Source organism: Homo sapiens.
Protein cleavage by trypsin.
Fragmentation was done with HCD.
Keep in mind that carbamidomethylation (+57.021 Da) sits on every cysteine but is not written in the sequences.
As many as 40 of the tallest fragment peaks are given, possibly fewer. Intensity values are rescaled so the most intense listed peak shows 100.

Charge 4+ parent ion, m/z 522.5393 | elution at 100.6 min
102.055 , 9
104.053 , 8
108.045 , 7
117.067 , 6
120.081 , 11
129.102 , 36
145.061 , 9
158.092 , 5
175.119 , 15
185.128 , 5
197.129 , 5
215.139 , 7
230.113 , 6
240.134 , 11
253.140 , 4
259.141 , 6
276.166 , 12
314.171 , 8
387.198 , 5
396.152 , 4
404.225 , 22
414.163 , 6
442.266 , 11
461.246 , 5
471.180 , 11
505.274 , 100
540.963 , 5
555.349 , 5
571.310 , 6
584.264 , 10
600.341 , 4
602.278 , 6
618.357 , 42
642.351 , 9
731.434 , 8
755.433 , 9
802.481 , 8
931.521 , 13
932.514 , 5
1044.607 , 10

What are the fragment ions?
102.055: imm. E; 117.067: a2; 145.061: b2; 158.092: y1-NH3; 175.119: y1; 185.128: internal LA; 197.129: internal IT-H2O; 215.139: internal IT; 230.113: internal TQ; 253.140: y4(2+); 259.141: y2-NH3; 276.166: y2; 314.171: internal LAE; 387.198: y3-NH3; 404.225: y3; 414.163: b5-H2O; 442.266: internal LAEK; 471.180: b6-H2O; 505.274: y4; 584.264: b7-H2O; 600.341: y5-H2O; 602.278: b7; 618.357: y5; 802.481: y7; 931.521: y8; 1044.607: y9

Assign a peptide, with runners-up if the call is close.
SGGTEGLLAEKLEALITQTR
Chance of being right: 0.99

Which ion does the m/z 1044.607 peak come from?
The m/z 1044.607 peak is y9, meaning the last 9 residues (LEALITQTR), charge 1+.